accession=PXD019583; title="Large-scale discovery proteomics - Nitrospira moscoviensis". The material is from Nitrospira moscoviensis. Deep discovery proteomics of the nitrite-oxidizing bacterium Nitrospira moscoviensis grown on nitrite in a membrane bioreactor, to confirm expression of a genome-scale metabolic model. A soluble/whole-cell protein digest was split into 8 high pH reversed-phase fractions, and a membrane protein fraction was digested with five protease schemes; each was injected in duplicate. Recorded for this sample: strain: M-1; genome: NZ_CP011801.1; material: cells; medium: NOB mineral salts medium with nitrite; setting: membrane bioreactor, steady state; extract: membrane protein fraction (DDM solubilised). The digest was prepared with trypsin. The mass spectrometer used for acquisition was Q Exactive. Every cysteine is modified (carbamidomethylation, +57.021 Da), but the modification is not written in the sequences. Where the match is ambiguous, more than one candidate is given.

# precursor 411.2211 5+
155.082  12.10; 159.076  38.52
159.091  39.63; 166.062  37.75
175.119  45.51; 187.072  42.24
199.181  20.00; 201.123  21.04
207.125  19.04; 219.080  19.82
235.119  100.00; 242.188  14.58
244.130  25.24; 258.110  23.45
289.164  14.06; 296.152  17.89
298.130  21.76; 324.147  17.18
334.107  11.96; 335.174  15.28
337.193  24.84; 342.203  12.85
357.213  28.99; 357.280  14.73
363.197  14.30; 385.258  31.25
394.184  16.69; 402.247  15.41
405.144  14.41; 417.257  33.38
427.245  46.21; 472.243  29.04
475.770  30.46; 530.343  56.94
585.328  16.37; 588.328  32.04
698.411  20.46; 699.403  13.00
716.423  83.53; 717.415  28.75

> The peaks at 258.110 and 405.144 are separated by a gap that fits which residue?
Difference 147.034, in line with methionine (M) with oxidation (residue mass 147.035).

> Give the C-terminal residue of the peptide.
K, that is, lysine.

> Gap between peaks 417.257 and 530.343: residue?
With a residue mass of 113.084, leucine or isoleucine (L/I) matches the gap of 113.086.

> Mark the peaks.
mz,ion
159.08,a2
159.09,Imm-W
187.07,b2
207.13,int(PH-CO)
219.08,int(AM(+15.99))
235.12,int(PH)
242.19,int(LK)
244.13,int(KD)
258.11,b3
296.15,int(HW-CO)
324.15,int(HW)
334.11,int(DAM(+15.99))
342.20,int(LLD)
357.21,int(DLK)
405.14,b4
417.26,y3
427.25,y6++
472.24,int(DLKD)
475.77,y7++
530.34,y4
588.33,y9-H2O++
699.40,y5-NH3
716.42,y5

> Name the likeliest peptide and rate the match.
ADAM(+15.99)LLDLKDPHWLNRK
How sure: secure, 99%

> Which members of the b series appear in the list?
b2, b3 and b4.